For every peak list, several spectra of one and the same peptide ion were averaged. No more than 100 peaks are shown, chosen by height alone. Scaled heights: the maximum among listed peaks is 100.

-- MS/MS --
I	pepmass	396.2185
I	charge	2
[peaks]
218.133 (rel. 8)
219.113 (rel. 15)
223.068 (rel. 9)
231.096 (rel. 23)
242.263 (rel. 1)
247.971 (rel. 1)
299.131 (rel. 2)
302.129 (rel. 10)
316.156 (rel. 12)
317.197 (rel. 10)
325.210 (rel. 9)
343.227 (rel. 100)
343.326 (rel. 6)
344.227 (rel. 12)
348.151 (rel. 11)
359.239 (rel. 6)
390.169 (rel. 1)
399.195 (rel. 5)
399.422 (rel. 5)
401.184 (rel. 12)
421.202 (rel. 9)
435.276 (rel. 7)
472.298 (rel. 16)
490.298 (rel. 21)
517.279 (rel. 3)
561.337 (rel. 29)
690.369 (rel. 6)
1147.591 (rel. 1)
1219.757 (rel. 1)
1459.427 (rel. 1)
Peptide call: TEAFPVK (prob. 0.99)
Formula: C37H58N8O11
Calculated mass: 790.4225 Da
Intensity explained: 68%
Bond coverage: 4 of 6
Annotation: 343.227 = y3, 490.298 = y4, 561.337 = y5, 690.369 = y6, 231.096 = b2, 302.129 = b3, 219.113 = int AF, 316.156 = int AFP, 348.151 = int EAF, 344.227 = y3 isotope

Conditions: Source species: Zea mays. Fragmented by CID.